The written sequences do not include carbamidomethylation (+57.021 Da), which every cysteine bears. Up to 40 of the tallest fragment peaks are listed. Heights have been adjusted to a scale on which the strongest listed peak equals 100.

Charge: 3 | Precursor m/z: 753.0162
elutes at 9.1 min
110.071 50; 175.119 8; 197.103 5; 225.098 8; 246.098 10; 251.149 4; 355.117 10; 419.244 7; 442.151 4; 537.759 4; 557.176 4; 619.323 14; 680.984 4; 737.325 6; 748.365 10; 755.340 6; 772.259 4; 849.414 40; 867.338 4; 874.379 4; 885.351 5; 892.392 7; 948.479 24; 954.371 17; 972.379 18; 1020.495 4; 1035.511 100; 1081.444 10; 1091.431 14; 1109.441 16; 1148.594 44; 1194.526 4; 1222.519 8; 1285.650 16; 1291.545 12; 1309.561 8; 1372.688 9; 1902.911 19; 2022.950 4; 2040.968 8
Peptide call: GCHSDQSLSHLSVTEAEMLR 0.99
Precursor error: +0.2 ppm
Residues whose order the peaks leave open: G1-C2, Q6-S7, A16-E17, M18-L19
Fragment matches:
110.071 50 (imm(H)); 175.119 8 (y1); 197.103 5 (int. HS-CO); 225.098 8 (int. HS); 246.098 10 (n/a); 251.149 4 (int. HL); 355.117 10 (b3); 419.244 7 (y3); 442.151 4 (b4); 537.759 4 (n/a); 557.176 4 (b5); 619.323 14 (y5); 680.984 4 (n/a); 737.325 6 (n/a); 748.365 10 (y6); 755.340 6 (b14++); 772.259 4 (b7); 849.414 40 (y7); 867.338 4 (b8-H2O); 874.379 4 (n/a); 885.351 5 (b8); 892.392 7 (n/a); 948.479 24 (y8); 954.371 17 (b9-H2O); 972.379 18 (b9); 1020.495 4 (y18++); 1035.511 100 (y9); 1081.444 10 (a10); 1091.431 14 (b10-H2O); 1109.441 16 (b10); 1148.594 44 (y10); 1194.526 4 (a11); 1222.519 8 (b11); 1285.650 16 (y11); 1291.545 12 (b12-H2O); 1309.561 8 (b12); 1372.688 9 (y12); 1902.911 19 (y17); 2022.950 4 (y18-NH3); 2040.968 8 (n/a)

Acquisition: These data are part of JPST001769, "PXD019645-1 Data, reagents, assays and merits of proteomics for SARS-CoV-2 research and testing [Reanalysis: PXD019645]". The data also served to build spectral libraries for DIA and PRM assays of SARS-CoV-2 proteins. Proteins were cut into peptides with trypsin. Instrument = Orbitrap Fusion Lumos.